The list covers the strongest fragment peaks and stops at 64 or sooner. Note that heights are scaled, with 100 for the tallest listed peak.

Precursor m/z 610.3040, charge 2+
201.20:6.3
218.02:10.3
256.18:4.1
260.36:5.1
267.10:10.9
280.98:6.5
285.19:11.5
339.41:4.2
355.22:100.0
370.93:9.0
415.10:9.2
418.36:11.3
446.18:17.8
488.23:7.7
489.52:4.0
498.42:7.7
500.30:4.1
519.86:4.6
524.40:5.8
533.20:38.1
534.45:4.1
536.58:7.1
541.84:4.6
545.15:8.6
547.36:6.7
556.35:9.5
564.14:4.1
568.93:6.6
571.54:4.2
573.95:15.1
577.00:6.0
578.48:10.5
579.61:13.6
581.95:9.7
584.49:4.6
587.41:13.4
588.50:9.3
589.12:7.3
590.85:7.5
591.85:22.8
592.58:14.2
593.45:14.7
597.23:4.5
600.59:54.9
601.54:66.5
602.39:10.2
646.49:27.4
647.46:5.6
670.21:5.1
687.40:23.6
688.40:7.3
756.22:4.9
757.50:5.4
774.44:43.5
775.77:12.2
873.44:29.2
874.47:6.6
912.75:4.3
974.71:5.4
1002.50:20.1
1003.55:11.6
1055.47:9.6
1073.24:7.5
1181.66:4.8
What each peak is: y2+ = 260.36 | y4+ = 418.36 | y5+ = 533.20 | y5++ = 267.10 | y6+ = 646.49 | y7+ = 774.44 | y8+ = 873.44 | y9+ = 1002.50 | y10++ = 581.95 | b2+ = 218.02 | b4+ = 446.18 | b6+ = 687.40 | y7-NH3+ = 757.50 | b6-NH3+ = 670.21 | b10-H2O+ = 1055.47 | precursor-H2O++ = 601.54 | y6+ 13C = 647.46 | b6+ 13C = 688.40 | y8+ 13C = 874.47 | y9+ 13C = 1003.55
Peptide call: GC[Carbamidomethyl]EVQLDGTLK
Confidence: very high, 99%
Modified residues: carbamidomethylation on C2; Calculated monoisotopic mass: 1218.5914 Da; Mass error: +1.6 ppm; Matched intensity: 43%; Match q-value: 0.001; Protein: galacturonan 1,4-alpha-galacturonidase (M408DRAFT_66885, A0A0C2XLR1); Location: 78-88; Species: Serendipita vermifera; Residues whose order the peaks leave open: G8-T9, L10-K11

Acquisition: Source organism: Serendipita vermifera MAFF 305830. Recorded for this sample: method: 2D LC-MS/MS, LTQ Orbitrap. Protein digestion was performed with trypsin. Fragment masses are of low resolution, good to about 0.5 m/z.